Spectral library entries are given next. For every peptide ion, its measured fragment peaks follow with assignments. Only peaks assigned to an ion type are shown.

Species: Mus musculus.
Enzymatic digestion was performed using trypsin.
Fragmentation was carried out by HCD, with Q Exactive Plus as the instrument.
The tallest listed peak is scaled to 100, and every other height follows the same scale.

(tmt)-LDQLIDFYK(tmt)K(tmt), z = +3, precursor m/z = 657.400
1158.685 / 4 y5
1043.666 / 4 y4
927.530 / 22 b6
899.530 / 4 a6
812.504 / 5 b5
757.462 / 6 y8++ isotope
756.960 / 4 y8++
733.530 / 4 y2
699.421 / 15 b4
692.929 / 5 y7++
671.428 / 5 a4
636.893 / 4 y6++ isotope
636.389 / 3 y6++
586.337 / 22 b3
580.352 / 5 y5++ isotope
579.850 / 5 y5++
558.343 / 7 a3
522.335 / 47 y4++
458.280 / 42 b2
448.800 / 4 y3++
376.274 / 30 y1
357.176 / 4 DQL internal
343.253 / 17 b1
315.258 / 14 a1
244.092 / 9 DQ internal
230.169 / 100 intact tag
136.075 / 30 imm(Y)
120.081 / 7 imm(F)
Confidence: 99%

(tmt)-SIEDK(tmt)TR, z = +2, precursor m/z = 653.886
990.575 / 10 y6
877.490 / 9 y5
748.446 / 16 y4
731.420 / 6 y4-NH3
674.352 / 55 b4
645.375 / 95 parent-NH3++
644.881 / 34 parent-H2O++
633.421 / 59 y3
616.394 / 13 y3-NH3
559.325 / 15 b3
531.331 / 5 a3
516.308 / 5 b5++
430.284 / 12 b2
402.289 / 9 a2
374.727 / 6 y4++
317.200 / 31 b1
289.206 / 12 a1
276.165 / 7 y2
230.169 / 100 intact tag
175.118 / 46 y1
158.092 / 7 y1-NH3
112.087 / 6 imm(R-NH3)
Confidence: 99%

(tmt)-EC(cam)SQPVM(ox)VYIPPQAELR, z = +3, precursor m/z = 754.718
1268.696 / 6 y11-CH4SO
1185.658 / 6 y10
1086.590 / 13 y9
1077.486 / 6 b7
1013.487 / 3 b7-CH4SO
930.451 / 21 b6
923.528 / 13 y8
902.456 / 4 a6
831.381 / 3 b5
810.444 / 87 y7
793.418 / 11 y7-NH3
792.433 / 3 y7-H2O
734.332 / 100 b4
716.321 / 8 b4-H2O
713.391 / 14 y6
706.337 / 16 a4
636.332 / 5 PPQAEL internal
616.339 / 4 y5
606.273 / 12 b3
588.263 / 5 b3-H2O
523.250 / 9 PPQAE internal
519.242 / 11 b2
488.281 / 4 y4
443.232 / 4 PVM(ox)V internal
410.173 / 6 M(ox)VY internal
405.726 / 21 y7++
394.208 / 5 PPQA internal
359.212 / 6 b1
357.199 / 10 y6++
344.163 / 36 PVM(ox) internal
323.170 / 7 PPQ internal
297.155 / 4 PQA internal
288.202 / 18 y2
263.138 / 3 VY internal
247.110 / 9 VM(ox) internal
235.143 / 5 VY-CO internal
230.170 / 26 intact tag
226.118 / 7 QP internal
219.116 / 12 VM(ox)-CO internal
197.128 / 14 PV internal
175.118 / 19 y1
169.133 / 38 PV-CO internal
158.092 / 4 y1-NH3
136.075 / 32 imm(Y)
101.071 / 4 imm(Q)
Confidence: 99%